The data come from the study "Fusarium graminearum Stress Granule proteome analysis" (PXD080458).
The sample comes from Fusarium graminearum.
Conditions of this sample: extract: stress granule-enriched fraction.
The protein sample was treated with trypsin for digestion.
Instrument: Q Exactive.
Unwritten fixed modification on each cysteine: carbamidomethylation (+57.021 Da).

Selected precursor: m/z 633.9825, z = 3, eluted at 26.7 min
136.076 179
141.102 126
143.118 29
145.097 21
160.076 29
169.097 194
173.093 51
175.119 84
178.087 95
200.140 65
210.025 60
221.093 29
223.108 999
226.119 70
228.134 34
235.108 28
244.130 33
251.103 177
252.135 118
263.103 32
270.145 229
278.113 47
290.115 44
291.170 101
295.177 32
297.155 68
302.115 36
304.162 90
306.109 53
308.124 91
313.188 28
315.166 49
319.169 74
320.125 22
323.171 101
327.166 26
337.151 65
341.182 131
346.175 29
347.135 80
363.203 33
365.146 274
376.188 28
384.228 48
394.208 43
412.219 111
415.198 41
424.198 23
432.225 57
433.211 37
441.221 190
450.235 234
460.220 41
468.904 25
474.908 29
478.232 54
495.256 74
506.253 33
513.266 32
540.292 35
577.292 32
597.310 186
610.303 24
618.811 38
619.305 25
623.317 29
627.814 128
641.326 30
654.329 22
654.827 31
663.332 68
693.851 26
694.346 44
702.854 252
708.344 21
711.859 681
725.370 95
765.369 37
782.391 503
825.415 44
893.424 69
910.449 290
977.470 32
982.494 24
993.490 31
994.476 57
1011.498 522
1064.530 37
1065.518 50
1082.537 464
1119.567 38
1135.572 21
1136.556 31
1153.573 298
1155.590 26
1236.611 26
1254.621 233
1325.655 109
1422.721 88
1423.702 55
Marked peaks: 136.08 Y immonium; 141.10 internal PA-28; 145.10 internal AT-28; 169.10 internal PA; 173.09 internal AT; 175.12 y1; 221.09 internal YG; 223.11 a2; 226.12 internal ATA-18; 228.13 internal GGI; 244.13 internal ATA; 251.10 b2; 252.14 internal PAT-18; 270.15 internal PAT; 278.11 internal YGG; 290.12 b3-18; 304.16 y2; 308.12 b3; 315.17 internal ATAA; 337.15 a4; 341.18 internal PATA; 347.14 b4-18; 365.15 b4; 412.22 internal PATAA; 424.20 y3-17; 441.22 y3; 450.24 a5; 460.22 b5-18; 478.23 b5; 506.25 y9^2+; 513.27 internal PATAAT; 540.29 y4; 577.29 y11^2+; 597.31 y5; 618.81 y12-18^2+; 619.31 y12-17^2+; 627.81 y12^2+; 654.33 y13-18^2+; 654.83 y13-18^2+ M+1; 663.33 y13^2+; 702.85 y14-18^2+; 708.34 y6-17; 711.86 y14^2+; 725.37 y6; 765.37 y7-17; 782.39 y7; 825.42 y17^2+; 893.42 y8-17; 910.45 y8; 993.49 y9-18; 994.48 y9-17; 1011.50 y9; 1064.53 y10-18; 1065.52 y10-17; 1082.54 y10; 1135.57 y11-18; 1136.56 y11-17; 1153.57 y11; 1236.61 y12-18; 1254.62 y12; 1325.66 y13; 1422.72 y14
Likeliest peptide: SYGGIPATAATQGQGVHER
Probability: 0.99
Calculated mass: 1898.9235 Da | Explained intensity: 84% | Backbone bonds with an ion: 17 of 18 | Protein match: Uncharacterized protein (MDCFG202_LOCUS51025, A0A8H3JUD4) | Protein positions: 78-96 | Cleavage: one end was not made by the enzyme | Order not shown by the fragments: S1-Y2